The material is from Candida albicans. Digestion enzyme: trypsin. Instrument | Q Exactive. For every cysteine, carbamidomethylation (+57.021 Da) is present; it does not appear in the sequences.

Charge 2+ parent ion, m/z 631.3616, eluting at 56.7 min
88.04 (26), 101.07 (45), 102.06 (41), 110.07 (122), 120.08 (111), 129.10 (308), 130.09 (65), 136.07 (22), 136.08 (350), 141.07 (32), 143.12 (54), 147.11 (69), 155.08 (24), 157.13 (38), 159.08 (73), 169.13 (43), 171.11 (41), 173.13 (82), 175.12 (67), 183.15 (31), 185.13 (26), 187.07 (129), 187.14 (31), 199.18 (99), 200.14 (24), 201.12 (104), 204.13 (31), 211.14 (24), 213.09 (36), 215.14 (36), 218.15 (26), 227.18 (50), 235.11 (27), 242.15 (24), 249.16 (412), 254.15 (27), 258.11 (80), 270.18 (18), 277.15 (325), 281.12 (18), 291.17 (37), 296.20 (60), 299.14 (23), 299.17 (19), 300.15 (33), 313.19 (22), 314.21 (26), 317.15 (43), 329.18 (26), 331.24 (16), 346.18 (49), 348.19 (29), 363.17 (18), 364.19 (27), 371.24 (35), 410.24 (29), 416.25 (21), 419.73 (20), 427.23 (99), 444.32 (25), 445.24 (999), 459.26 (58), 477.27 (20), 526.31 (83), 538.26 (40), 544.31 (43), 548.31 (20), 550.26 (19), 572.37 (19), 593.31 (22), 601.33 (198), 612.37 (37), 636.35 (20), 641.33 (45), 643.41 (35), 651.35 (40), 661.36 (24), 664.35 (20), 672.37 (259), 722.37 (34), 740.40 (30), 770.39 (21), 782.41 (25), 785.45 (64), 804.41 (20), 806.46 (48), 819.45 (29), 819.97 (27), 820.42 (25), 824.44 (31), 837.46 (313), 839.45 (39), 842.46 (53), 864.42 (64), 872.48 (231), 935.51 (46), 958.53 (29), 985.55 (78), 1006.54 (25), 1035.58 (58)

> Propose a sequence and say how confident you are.
YLISLAGVPGSGK
Reliability: very high
Next best: none

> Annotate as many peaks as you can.
445.24 = y5 | 249.16 = a2 | 136.08 = Y immonium | 277.15 = b2 | 129.10 = y1-H2O | 672.37 = y8 | 872.48 = y10 | 601.33 = y7 | 201.12 = IS internal | 427.23 = y5-H2O | 173.13 = IS-CO internal | 147.11 = y1 | 130.09 = y1-NH3 | 785.45 = y9 | 296.20 = LIS-H2O internal | 459.26 = b4-H2O | 544.31 = y6 | 157.13 = LA-CO internal | 291.17 = y3 | 204.13 = y2 | 348.19 = y4 | 254.15 = GVP internal | 185.13 = LA internal | 329.18 = SLAG internal | 314.21 = LIS internal | 242.15 = LAG internal | 155.08 = PG internal | 299.14 = PGSG internal | 477.27 = b4
Likely also present: LLDTDTSIVVPVDTHIR, 3+, precursor 632.01. Ions: 175.12 = y1 | 227.18 = b2 | 526.31 = y4 | 641.33 = y5 | 740.40 = y6 | 837.46 = y7